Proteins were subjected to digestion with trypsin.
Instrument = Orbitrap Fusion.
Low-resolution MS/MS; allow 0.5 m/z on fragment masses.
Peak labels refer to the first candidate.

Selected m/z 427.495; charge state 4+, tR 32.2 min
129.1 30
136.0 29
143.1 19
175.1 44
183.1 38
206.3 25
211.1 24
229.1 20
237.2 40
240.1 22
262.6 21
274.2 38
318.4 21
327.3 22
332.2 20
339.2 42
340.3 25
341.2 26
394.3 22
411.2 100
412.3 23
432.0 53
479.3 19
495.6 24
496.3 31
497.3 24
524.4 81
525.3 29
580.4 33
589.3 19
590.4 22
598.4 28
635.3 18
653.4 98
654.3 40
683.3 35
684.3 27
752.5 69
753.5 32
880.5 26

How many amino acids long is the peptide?
Peptide length = 15 residues.

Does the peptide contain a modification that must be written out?
No modification to report.

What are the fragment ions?
y1 +R 175.1, y2 +V 274.2, y3 +H 411.2, y3^2 206.3, y4 +I 524.4, y4^2 262.6, y5 +E 653.4, y5^2 327.3, y6 +V 752.5, y7 +Q 880.5, b3 +KPL 339.2, b6 +TGT 598.4, y3-17 394.3, y5-18 635.3, b5-18 479.3, b6-18 580.4, b7-18^2 341.2, y3+i 412.3, y4+i 525.3, y5+i 654.3, y6+i 753.5

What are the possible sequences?
1. KPLTGTTQQVEIHVR (0.99)

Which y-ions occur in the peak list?
y1, y2, y3, y4, y5, y6 and y7.

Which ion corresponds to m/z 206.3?
m/z 206.3 corresponds to y3^2, i.e. the last 3 residues (HVR), charge 2+.